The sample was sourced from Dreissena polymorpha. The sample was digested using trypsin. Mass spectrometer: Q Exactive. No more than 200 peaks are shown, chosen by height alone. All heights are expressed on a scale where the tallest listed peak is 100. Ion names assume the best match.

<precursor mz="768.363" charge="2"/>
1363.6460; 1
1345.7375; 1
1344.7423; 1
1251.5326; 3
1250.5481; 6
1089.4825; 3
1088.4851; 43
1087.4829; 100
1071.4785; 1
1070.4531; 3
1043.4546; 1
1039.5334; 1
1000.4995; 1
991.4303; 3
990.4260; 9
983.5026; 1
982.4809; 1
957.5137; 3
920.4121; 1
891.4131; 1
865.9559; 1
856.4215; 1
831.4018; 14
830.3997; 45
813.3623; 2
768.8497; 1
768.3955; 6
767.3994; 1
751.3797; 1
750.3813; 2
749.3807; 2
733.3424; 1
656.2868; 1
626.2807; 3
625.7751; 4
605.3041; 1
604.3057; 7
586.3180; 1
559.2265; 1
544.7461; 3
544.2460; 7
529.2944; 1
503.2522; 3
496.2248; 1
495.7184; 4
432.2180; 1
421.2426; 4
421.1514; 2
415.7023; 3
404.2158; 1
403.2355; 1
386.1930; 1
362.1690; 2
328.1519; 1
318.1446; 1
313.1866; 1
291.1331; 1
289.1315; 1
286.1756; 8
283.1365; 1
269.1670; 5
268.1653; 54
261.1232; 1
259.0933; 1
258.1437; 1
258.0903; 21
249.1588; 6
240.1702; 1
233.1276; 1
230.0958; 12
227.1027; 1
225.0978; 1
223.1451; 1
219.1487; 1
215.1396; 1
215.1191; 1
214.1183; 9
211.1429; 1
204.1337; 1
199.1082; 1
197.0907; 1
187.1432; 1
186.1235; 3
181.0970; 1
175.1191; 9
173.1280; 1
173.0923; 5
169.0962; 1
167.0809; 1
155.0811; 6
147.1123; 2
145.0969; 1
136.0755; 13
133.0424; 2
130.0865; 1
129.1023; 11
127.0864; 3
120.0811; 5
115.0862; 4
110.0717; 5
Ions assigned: 175.1191 y1 +R, 432.2180 y3 +QE, 503.2522 y4 +A, 604.3057 y5 +T, 733.3424 y6 +E, 830.3997 y7 +P, 415.7023 y7^2, 990.4260 y8 +C(cam), 495.7184 y8^2, 1087.4829 y9 +P, 544.2460 y9^2, 1250.5481 y10 +Y, 625.7751 y10^2, 1363.6460 y11 +L, 173.0923 b2 +AT, 286.1756 b3 +L, 813.3623 y7-NH3, 1070.4531 y9-NH3, 155.0811 b2-H2O, 268.1653 b3-H2O, 145.0969 a2, 187.1432 int(TL-CO), 199.1082 int(PE-CO), 215.1396 int(TL), 227.1027 int(PE), 230.0958 int(PC(cam)-CO), 233.1276 int(YP-CO), 258.0903 int(PC(cam)), 261.1232 int(YP), 328.1519 int(PET), 421.1514 int(YPC(cam)), 656.2868 int(PETAQE), 133.0424 imm C(cam), 136.0755 imm Y, 259.0933 int(PC(cam)) M+1, 269.1670 b3-H2O M+1, 496.2248 y8^2 M+1, 544.7461 y9^2 M+1, 605.3041 y5 M+1, 626.2807 y10^2 M+1, 831.4018 y7 M+1, 991.4303 y8 M+1, 1088.4851 y9 M+1, 1089.4825 y9 M+2
Top hit: ATLYPC(cam)PETAQER (high)
Modified residues: carbamidomethylation on C6
Elemental formula: C65H102N18O23S
Intensity explained: 79%
Bonds covered: 10 of 12
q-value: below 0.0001
Measured neutral mass: 1534.711 Da
Stretches of unproven order: A1-T2, Q11-E12